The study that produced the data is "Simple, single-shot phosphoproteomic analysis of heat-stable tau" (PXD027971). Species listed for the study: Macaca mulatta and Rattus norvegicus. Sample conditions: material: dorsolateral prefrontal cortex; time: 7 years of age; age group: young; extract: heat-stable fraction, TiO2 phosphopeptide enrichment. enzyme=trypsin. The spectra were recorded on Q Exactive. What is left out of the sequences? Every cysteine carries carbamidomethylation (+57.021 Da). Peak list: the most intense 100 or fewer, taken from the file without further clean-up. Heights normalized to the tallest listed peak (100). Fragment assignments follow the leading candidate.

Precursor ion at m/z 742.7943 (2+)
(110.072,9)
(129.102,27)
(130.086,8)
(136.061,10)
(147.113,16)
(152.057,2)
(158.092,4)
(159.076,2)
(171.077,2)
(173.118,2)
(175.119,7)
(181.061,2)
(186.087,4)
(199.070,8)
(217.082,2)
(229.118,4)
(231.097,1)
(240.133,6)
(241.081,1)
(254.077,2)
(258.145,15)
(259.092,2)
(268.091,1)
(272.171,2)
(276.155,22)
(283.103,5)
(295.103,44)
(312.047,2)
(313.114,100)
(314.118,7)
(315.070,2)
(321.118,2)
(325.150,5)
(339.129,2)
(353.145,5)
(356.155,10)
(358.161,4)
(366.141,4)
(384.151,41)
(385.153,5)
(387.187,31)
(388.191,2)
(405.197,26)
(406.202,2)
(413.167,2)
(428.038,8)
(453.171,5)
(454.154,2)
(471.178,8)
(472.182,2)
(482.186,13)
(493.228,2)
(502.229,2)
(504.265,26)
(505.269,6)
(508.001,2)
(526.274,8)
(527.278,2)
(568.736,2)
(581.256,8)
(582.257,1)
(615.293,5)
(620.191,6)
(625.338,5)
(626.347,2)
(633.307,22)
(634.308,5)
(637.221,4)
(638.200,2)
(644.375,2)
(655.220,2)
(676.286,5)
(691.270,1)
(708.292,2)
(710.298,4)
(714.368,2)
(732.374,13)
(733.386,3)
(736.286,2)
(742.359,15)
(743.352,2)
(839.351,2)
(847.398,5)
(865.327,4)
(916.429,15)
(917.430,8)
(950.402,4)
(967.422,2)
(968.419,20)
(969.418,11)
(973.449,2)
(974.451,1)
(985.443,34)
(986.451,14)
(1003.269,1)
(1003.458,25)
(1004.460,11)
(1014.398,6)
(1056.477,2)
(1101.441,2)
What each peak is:
- 147.113: y1
- 276.155: y2
- 405.197: y3
- 504.265: y4
- 633.307: y5
- 732.374: y6
- 847.398: y7
- 1014.398: y8
- 1101.441: y9
- 199.070: b2
- 313.114: b3
- 384.151: b4
- 471.178: b5
- 129.102: y1-H2O
- 130.086: y1-NH3
- 258.145: y2-H2O
- 387.187: y3-H2O
- 615.293: y5-H2O
- 714.368: y6-H2O
- 916.429: y8-H3PO4
- 1003.458: y9-H3PO4
- 502.229: y9-H3PO4 2+
- 181.061: b2-H2O
- 295.103: b3-H2O
- 366.141: b4-H2O
- 453.171: b5-H2O
- 454.154: b5-NH3
- 171.077: a2
- 356.155: a4
- 158.092: int. NA-CO
- 159.076: int. AS
- 186.087: int. NA
- 229.118: int. VE
- 231.097: int. EE-CO
- 241.081: int. EE-H2O
- 259.092: int. EE
- 358.161: int. EVE
- 314.118: b3 iso1
- 385.153: b4 iso1
- 388.191: y3-H2O iso1
- 406.202: y3 iso1
- 472.182: b5 iso1
- 505.269: y4 iso1
- 634.308: y5 iso1
- 917.430: y8-H3PO4 iso1
- 1004.460: y9-H3PO4 iso1
Candidate: [Gln->pyro-Glu]-QSNASS[Phospho]DVEVEEK 0.99
Mods: cyclisation to pyroglutamate on the N-terminus and phosphorylation on S6; Chemical formula: C56H90N15O30P; Calculated mass: 1483.5716 Da; Precursor mass error: +1.7 ppm; Cleavages seen: 11 of 12; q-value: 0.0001; Source protein: PC4 and SFRS1-interacting protein (PSIP1, F6W6Z6); Protein positions: 101-113; Species: Macaca mulatta; Observed mass: 1483.574 Da; Residues the ladder does not order: Q1-S2